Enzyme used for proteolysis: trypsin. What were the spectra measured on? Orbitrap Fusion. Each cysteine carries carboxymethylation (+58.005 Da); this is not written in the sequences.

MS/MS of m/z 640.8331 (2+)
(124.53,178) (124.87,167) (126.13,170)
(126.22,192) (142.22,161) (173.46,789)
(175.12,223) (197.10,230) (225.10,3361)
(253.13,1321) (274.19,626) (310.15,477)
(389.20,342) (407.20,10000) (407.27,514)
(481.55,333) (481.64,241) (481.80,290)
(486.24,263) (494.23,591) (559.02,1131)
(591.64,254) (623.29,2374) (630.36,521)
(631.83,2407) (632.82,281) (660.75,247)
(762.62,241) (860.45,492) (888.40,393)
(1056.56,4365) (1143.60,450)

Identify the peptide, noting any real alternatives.
HSPVTEGAVEVR - 0.99

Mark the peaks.
y1: 175.12
a2: 197.10
b2: 225.10
y2: 274.19
y6: 630.36
p-H2O++: 631.83
y8: 860.45
y10: 1056.56
y11: 1143.60